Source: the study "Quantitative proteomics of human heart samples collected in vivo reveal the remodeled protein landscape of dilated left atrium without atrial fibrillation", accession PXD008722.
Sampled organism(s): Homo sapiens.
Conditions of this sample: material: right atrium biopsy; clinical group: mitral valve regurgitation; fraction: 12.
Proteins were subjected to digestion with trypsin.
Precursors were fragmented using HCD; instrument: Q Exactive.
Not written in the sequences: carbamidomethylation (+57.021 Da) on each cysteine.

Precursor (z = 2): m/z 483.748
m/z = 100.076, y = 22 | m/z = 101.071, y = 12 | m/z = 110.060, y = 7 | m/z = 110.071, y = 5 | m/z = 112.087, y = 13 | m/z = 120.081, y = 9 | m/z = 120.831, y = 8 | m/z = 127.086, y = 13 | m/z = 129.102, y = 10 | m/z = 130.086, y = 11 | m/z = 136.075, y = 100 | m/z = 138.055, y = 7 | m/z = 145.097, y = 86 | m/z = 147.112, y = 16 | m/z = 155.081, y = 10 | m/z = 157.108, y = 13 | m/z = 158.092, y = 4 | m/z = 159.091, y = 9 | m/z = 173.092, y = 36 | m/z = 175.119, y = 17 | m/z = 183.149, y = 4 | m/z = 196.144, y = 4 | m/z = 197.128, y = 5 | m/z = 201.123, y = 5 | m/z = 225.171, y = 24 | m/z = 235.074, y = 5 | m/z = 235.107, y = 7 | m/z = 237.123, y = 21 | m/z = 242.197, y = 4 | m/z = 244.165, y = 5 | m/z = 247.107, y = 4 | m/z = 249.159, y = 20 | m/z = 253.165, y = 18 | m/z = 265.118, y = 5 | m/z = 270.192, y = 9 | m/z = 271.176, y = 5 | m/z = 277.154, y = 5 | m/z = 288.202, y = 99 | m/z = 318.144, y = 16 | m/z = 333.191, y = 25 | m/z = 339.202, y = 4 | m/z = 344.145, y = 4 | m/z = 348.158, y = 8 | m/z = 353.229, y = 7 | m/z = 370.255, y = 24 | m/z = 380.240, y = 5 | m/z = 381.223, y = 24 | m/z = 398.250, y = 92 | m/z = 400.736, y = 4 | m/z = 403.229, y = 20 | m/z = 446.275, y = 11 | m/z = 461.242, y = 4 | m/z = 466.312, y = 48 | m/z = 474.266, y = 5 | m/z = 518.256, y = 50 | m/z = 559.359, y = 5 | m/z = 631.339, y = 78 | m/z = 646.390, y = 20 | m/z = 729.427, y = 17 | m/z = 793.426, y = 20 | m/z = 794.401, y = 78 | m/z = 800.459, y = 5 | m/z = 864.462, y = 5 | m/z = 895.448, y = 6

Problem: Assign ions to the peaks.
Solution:
  112.087 R-NH3 immonium
  136.075 Y immonium
  145.097 a2
  155.081 b2-H2O
  157.108 y1-H2O
  158.092 y1-NH3
  173.092 b2
  175.119 y1
  237.123 int. TY-CO
  247.107 int. TY-H2O
  249.159 int. YL-CO
  265.118 int. TY
  270.192 y2-H2O
  271.176 y2-NH3
  277.154 int. YL
  288.202 y2
  318.144 b3-H2O
  344.145 int. LDD
  403.229 y3
  518.256 y4
  631.339 y5
  794.401 y6
  895.448 y7

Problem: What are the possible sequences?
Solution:
* ATYLDDLR [near certain]